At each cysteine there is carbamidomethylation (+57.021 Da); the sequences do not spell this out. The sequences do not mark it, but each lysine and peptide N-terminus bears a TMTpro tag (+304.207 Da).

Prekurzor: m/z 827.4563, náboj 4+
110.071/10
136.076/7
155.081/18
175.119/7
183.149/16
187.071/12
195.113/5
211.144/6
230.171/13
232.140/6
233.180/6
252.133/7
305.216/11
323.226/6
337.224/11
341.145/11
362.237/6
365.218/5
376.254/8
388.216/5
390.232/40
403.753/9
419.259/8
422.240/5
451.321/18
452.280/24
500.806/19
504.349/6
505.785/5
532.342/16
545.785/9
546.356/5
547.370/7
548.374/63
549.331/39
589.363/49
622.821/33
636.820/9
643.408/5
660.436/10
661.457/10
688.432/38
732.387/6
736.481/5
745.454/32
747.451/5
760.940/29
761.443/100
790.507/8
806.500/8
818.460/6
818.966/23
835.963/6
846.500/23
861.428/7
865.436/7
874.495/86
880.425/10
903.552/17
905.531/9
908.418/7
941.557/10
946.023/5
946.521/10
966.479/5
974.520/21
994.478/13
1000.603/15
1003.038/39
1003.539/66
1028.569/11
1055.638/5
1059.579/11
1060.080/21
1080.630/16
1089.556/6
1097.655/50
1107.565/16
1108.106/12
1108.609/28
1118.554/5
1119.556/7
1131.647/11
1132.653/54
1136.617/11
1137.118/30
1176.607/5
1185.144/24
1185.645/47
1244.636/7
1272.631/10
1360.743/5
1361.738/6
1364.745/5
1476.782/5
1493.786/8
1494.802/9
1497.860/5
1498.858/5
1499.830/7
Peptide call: GGLGVGEPGPLGGGGSGGPQM(ox)GLPPPPPALRPR, probability 90%
PTMs: oxidation on M21
Chemical formula: C139[13C]7H237N41[15N]2O42S
Monoisotopic mass: 3305.7628 Da
Mass error: +10.1 ppm
Intensity explained: 33%
Backbone bonds with an ion: 13 of 32
Source protein: PDZ domain-containing protein GIPC1 (GIPC1, O14908)
Residues: 25-57
Measured neutral mass: 3305.796 Da
Ion assignments: 175.119 y1+; 806.500 y7+; 403.753 y7++; 903.552 y8+; 452.280 y8++; 1000.603 y9+; 500.806 y9++; 1097.655 y10+; 549.331 y10++; 362.237 b1+; 419.259 b2+; 532.342 b3+; 589.363 b4+; 688.432 b5+; 745.454 b6+; 874.495 b7+; 1028.569 b9+; 1080.630 y10-NH3+; 504.349 a3+; 660.436 a5+; 846.500 a7+; 252.133 int PGP; 341.145 int GEPG; 365.218 int PGPL; 422.240 int PGPLG; 305.216 tag ion

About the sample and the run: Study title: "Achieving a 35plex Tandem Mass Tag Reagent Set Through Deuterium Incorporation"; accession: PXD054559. organism=Homo sapiens. Sample details: material: cells. Digestion: trypsin. Fragmentation method: HCD.